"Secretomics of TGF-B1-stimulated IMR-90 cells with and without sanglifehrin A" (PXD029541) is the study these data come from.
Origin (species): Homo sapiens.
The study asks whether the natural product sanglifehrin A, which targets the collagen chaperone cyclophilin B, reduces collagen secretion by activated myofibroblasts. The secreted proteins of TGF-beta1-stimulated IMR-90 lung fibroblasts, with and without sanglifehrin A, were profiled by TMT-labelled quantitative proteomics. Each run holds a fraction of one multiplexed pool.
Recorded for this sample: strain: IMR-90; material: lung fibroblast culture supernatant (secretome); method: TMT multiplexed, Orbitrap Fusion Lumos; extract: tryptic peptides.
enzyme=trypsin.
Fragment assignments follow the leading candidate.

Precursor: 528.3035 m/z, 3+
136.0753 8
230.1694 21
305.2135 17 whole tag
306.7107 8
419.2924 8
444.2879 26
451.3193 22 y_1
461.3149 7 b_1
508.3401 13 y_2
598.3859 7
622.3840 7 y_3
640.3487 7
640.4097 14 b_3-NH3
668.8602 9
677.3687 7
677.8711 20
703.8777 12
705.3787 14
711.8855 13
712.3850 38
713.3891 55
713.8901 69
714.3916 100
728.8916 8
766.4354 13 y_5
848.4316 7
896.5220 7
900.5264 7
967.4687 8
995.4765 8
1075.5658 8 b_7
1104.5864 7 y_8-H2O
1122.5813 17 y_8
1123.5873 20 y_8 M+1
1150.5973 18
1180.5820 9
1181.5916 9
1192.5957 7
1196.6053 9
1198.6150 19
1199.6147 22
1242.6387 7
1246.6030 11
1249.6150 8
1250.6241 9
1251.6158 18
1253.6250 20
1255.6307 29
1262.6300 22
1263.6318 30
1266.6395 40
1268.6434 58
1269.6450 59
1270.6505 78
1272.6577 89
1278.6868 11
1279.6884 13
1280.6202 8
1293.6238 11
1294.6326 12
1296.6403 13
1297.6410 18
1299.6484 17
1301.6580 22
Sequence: (+304.21)-RPVC(+57.02)GSNGK(+304.21)
P(correct): 90%
Mods: a TMTpro tag on the N-terminus, carbamidomethylation on C4 and a TMTpro tag on K9
Calculated mass: 1581.8906 Da
Explained intensity: 11%
Backbone bonds with an ion: 5 of 8
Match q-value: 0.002
From protein: Follistatin-related protein 1 (FSTL1, Q12841)
Taxon: Homo sapiens
Precursor neutral mass: 1581.889 Da